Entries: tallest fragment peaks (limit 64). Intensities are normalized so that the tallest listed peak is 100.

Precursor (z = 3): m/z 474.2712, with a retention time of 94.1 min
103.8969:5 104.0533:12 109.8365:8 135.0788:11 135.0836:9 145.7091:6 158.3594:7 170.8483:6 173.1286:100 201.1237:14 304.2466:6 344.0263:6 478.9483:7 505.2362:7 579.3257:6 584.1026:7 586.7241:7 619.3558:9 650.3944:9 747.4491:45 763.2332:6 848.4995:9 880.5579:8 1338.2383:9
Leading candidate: SLAGMLTPYIARK
Assignment confidence: 90%
Molecular formula: C64H109N17O17S
Monoisotopic mass: 1419.7908 Da
Bond coverage: 4 of 12
Organism: Mus musculus
Observed mass: 1419.792 Da
Order not fixed by the main ion series: S1-L2, A3-L6, Y9-K13
Interpreted peaks:
103.8969 5 unassigned
104.0533 12 immonium M
109.8365 8 unassigned
135.0788 11 unassigned
135.0836 9 unassigned
145.7091 6 unassigned
158.3594 7 unassigned
170.8483 6 unassigned
173.1286 100 a2
201.1237 14 b2
304.2466 6 unassigned
344.0263 6 unassigned
478.9483 7 unassigned
505.2362 7 unassigned
579.3257 6 unassigned
584.1026 7 unassigned
586.7241 7 unassigned
619.3558 9 unassigned
650.3944 9 y5
747.4491 45 y6
763.2332 6 unassigned
848.4995 9 y7
880.5579 8 unassigned
1338.2383 9 unassigned

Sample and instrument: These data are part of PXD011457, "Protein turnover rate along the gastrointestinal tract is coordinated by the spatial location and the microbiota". Source species: Mus musculus. Proteins were proteolysed with trypsin. Dissociation method: HCD.